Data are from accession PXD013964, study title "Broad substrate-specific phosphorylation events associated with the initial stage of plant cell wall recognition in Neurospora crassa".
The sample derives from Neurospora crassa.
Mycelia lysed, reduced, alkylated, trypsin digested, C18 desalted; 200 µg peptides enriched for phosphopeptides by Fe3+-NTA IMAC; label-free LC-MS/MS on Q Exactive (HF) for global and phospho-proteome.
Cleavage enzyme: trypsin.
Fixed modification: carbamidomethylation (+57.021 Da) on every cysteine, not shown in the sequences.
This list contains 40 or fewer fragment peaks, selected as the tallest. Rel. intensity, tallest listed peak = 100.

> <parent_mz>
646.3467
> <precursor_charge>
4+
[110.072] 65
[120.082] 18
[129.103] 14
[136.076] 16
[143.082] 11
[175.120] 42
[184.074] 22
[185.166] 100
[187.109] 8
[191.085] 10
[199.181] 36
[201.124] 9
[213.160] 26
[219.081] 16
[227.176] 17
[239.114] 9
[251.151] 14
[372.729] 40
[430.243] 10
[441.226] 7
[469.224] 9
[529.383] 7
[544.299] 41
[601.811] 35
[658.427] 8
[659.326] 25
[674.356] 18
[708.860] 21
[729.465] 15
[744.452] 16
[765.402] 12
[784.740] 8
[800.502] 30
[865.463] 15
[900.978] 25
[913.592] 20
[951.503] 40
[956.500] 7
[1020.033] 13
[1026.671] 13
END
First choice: VISMLHTASLLVDDVEDNSVLRR
Posterior probability: 0.99
Modifications: none; Elemental formula: C110H188N32O37S; Theoretical neutral mass: 2581.3534 Da; Share of listed intensity explained: 75%; Bond coverage: 13 of 22; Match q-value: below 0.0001; Source protein: Geranylgeranyl pyrophosphate synthase (al-3, P24322); Protein's organism: Neurospora crassa; Measured neutral mass: 2581.358 Da
Peaks accounted for:
110.072: H immonium
175.120: y1
185.166: a2
187.109: internal-SV
191.085: internal-SM-CO
199.181: internal-LL-CO
201.124: internal-IS
213.160: b2
219.081: internal-SM
227.176: internal-LL
239.114: internal-HT
251.151: internal-LH
372.729: y6^2+
430.243: y7^2+
469.224: internal-SMLH
544.299: y9^2+
601.811: y10^2+
659.326: y11^2+
708.860: y12^2+
744.452: y6
765.402: y13^2+
865.463: y15^2+
900.978: y16^2+
951.503: y17^2+
1020.033: y18^2+